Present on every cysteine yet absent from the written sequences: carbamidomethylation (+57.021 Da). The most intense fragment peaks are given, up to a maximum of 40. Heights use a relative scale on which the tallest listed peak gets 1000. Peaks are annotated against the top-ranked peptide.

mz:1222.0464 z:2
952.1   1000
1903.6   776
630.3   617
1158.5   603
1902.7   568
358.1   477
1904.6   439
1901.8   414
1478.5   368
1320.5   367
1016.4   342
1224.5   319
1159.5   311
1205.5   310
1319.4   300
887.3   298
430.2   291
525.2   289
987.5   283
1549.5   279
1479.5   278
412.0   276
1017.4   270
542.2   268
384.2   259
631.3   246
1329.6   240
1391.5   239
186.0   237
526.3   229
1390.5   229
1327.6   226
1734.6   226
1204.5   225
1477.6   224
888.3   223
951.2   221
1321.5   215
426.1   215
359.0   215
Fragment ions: no ion series assigned
Peptide matches: no peptide assigned
Observed mass: 2442.078 Da

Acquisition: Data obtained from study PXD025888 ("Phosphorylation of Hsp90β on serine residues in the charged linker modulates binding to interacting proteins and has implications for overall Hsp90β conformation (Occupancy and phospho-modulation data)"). Sample: Homo sapiens. Instrument: Orbitrap Fusion. Fragment masses are of low resolution, good to about 0.5 m/z.